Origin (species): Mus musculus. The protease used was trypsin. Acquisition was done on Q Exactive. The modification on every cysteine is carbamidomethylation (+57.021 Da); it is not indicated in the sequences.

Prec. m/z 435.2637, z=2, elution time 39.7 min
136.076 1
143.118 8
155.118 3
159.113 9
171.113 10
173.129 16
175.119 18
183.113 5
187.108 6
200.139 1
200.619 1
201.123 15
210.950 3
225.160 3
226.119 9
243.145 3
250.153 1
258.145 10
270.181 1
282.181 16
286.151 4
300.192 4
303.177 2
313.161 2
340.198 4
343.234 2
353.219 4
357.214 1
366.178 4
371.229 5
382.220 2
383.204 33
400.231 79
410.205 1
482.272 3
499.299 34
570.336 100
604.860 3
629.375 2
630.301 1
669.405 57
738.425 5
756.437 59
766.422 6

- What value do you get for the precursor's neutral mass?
  868.513 Da = 2 × (m/z − 1.00728).

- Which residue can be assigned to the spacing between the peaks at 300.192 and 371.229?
  The difference is 71.037, which corresponds to alanine (A), residue mass 71.037.

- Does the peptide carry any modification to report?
  No.

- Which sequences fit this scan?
  LSVAVPQR 99%

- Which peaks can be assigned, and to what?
  y1 at 175.119; y2 at 303.177; y3 at 400.231; y4 at 499.299; y4^2+ at 250.153; y5 at 570.336; y6 at 669.405; y7 at 756.437; b2 at 201.123; b3 at 300.192; b4 at 371.229; y2-NH3 at 286.151; y3-H2O at 382.220; y3-NH3 at 383.204; y4-NH3 at 482.272; y7-H2O at 738.425; b2-H2O at 183.113; b3-H2O at 282.181; b4-H2O at 353.219; a2 at 173.129; a4 at 343.234; int(VA-CO) at 143.118; int(SV-CO) at 159.113; int(VA) at 171.113; int(SV) at 187.108; int(PQ) at 226.119; int(SVA) at 258.145; int(VAV) at 270.181; int(SVAV) at 357.214